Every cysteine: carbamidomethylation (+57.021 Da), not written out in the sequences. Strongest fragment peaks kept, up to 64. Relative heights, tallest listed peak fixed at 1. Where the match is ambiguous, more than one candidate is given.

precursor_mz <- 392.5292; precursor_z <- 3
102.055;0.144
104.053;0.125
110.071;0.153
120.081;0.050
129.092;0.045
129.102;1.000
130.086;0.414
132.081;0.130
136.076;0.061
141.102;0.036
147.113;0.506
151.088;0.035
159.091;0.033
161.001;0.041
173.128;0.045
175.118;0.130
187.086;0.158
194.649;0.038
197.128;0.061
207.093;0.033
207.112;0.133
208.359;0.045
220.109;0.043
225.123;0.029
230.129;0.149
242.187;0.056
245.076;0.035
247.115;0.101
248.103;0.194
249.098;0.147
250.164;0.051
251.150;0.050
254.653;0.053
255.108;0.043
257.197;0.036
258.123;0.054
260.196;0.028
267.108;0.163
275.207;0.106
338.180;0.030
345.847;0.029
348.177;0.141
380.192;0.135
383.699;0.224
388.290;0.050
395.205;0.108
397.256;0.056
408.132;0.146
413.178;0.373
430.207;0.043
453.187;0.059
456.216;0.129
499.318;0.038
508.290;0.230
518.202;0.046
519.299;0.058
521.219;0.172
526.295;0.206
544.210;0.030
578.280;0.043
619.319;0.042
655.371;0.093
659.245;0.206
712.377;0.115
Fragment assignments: 147.113 = y1, 275.207 = y2, 388.290 = y3, 194.649 = y3^2, 413.178 = b3, 207.093 = b3^2, 659.245 = b5, 129.102 = y1-H2O, 130.086 = y1-NH3, 257.197 = y2-H2O, 499.318 = y4-H2O, 250.164 = y4-H2O^2, 518.202 = internal RDMD, 102.055 = Imm-E, 104.053 = Imm-M
Possible peptides:
#1 (+26.02)-DRDMDELKK (confidence 40%)

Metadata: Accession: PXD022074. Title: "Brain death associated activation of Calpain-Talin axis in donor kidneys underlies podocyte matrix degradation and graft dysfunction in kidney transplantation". Taxon: Homo sapiens. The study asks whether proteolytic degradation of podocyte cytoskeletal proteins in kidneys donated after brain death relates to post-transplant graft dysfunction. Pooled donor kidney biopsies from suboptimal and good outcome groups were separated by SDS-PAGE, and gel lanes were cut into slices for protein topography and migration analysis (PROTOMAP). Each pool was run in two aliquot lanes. Sample conditions: run type: fraction series; material: kidney cortex biopsy, pooled; fraction: gel slice 08. Protein digestion was performed with trypsin. Spectra from Q Exactive HF.